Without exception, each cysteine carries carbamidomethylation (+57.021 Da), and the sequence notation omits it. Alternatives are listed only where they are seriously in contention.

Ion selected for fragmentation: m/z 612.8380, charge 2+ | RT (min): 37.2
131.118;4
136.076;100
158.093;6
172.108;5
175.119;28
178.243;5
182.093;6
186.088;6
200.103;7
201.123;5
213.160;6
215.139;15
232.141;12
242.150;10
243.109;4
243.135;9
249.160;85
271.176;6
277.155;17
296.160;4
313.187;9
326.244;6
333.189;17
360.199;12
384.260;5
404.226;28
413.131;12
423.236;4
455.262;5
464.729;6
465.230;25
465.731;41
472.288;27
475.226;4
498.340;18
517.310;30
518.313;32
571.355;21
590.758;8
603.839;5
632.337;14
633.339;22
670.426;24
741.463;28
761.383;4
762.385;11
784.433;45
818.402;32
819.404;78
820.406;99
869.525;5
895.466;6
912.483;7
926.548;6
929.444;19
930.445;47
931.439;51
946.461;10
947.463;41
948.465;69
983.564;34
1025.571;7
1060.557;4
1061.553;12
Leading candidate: QALQPLVDQGR [high]
PTMs: none | Molecular formula: C52H89N17O17 | Calculated mass: 1223.6622 Da | Precursor error: -0.6 ppm | Matched intensity: 13% | Bonds covered: 7 of 10 | Stretches of unproven order: Q1-A2, P5-V7
Fragment assignments:
y1-NH3: 158.093
a2: 172.108
y1: 175.119
b2-H2O: 182.093
b2: 200.103
y2: 232.141
b3-NH3: 296.160
b3: 313.187
y3: 360.199
b4-H2O: 423.236
y4: 475.226
precursor-H2O^2+: 603.839
y7: 784.433
y8-NH3: 895.466
y8: 912.483
y9: 1025.571
Another precursor seems to contribute: YLQGEDLATGR (2+, m/z 611.81): b2 277.155, y3 333.189, y4 404.226, y5 517.310, y6 632.337, y7 761.383, y8 818.402, y9 946.461

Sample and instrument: Material from Moorella thermoacetica ATCC 39073 was analysed. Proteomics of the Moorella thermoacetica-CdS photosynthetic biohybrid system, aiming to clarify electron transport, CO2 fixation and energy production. Recorded for this sample: strain: ATCC 39073. The peptides come from proteins digested with trypsin. These are HCD spectra acquired on Orbitrap Fusion Lumos.